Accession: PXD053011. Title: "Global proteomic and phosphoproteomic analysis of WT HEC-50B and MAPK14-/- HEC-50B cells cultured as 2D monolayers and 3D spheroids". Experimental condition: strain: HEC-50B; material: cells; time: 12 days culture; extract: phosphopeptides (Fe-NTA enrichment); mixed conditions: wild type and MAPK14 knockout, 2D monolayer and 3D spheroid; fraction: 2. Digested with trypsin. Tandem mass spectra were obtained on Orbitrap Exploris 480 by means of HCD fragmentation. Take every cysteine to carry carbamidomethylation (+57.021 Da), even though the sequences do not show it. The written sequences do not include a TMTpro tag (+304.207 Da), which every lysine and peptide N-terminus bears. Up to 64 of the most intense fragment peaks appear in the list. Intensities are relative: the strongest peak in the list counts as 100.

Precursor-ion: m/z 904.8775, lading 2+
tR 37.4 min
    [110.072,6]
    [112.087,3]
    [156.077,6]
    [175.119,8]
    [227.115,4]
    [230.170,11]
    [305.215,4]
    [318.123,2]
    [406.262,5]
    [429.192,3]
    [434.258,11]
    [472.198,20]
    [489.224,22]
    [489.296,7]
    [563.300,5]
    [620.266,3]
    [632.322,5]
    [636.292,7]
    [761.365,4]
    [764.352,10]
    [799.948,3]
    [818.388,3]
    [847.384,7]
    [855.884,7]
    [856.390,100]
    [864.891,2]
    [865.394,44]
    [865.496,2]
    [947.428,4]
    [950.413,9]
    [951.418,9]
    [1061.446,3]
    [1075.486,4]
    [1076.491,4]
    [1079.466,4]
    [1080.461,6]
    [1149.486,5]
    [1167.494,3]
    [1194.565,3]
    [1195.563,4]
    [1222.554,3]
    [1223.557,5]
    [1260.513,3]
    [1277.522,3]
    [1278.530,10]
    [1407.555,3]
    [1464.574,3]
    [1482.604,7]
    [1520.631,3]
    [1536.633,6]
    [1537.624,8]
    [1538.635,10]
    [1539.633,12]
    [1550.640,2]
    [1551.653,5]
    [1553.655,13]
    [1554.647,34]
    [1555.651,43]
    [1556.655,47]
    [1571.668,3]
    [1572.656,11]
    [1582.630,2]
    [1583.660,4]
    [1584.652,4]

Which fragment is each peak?
immonium R-NH3: 112.09
y1: 175.12
whole tag: 305.22
y2-NH3: 318.12
a1: 406.26
b1: 434.26
y4-NH3: 472.20
y4: 489.22
b2: 563.30
b3-H3PO4: 632.32
y5: 636.29
b4-H3PO4: 761.37
y6: 764.35
b5-H3PO4: 818.39
p-H3PO4++: 855.88
b6-H3PO4: 947.43
y8: 950.41
y8 isotope: 951.42
y9-H2O: 1061.45
b7-H3PO4: 1075.49
b7-H3PO4 isotope: 1076.49
y9: 1079.47
b8-H3PO4: 1222.55
y11-H3PO4: 1277.52

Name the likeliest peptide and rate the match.
EES(ph)EGEQFPGCR
How sure: 0.99
Alternative assignments: none found

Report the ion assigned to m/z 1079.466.
m/z 1079.466 corresponds to y9, i.e. the last 9 residues (EGEQFPGCR), charge 1+.

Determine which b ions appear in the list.
b1 and b2.

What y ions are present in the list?
y1, y4, y5, y6, y8 and y9.